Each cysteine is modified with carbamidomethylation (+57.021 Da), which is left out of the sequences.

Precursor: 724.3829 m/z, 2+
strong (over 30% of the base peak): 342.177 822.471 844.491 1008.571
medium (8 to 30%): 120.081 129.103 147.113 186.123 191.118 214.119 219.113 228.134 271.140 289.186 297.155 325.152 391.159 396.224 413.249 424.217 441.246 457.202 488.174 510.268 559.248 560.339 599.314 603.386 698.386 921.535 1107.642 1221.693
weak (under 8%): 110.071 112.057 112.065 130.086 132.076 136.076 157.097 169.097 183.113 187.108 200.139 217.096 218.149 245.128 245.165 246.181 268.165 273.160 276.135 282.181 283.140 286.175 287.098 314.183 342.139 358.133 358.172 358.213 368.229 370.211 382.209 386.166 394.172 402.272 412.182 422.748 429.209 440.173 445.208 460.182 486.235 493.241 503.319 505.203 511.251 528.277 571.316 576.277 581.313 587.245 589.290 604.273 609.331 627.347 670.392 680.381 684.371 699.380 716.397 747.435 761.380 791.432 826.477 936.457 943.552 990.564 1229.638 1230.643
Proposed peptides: {"FAGDNVPGSPFLVK": "very high"}
Modified residues: none
Theoretical neutral mass: 1446.7507 Da
Precursor error: +0.4 ppm
Backbone bonds with an ion: 9 of 13
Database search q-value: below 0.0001
Source protein: Calponin-homology (CH) domain-containing protein (NEMVEDRAFT_v1g239614, A7RNL3)
Species: Nematostella vectensis
Observed mass: 1446.751 Da
Labelled peaks: y1 +K at 147.113 | y2 +V at 246.181 | y5 +PFL at 603.386 | y7 +GS at 747.435 | y8 +P at 844.491 | y8++ at 422.748 | y9 +V at 943.552 | y12 +GDN at 1229.638 | b2 +FA at 219.113 | b3 +G at 276.135 | b4 +D at 391.159 | b5 +N at 505.203 | b6 +V at 604.273 | y1-H2O at 129.103 | y1-NH3 at 130.086 | y8-H2O at 826.477 | b5-NH3 at 488.174 | b6-NH3 at 587.245 | a2 at 191.118 | a6 at 576.277 | GDN internal at 287.098 | AGDN internal at 358.133 | PFL internal at 358.213 | GDNV internal at 386.166 | PGSPF internal at 486.235 | PGSPFL internal at 599.314 | immonium F at 120.081 | y12 13C at 1230.643

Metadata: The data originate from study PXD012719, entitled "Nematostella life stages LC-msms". Organism of origin: Nematostella vectensis. Peptides were generated by digestion with trypsin. Tandem mass spectra were obtained on Q Exactive by means of HCD fragmentation.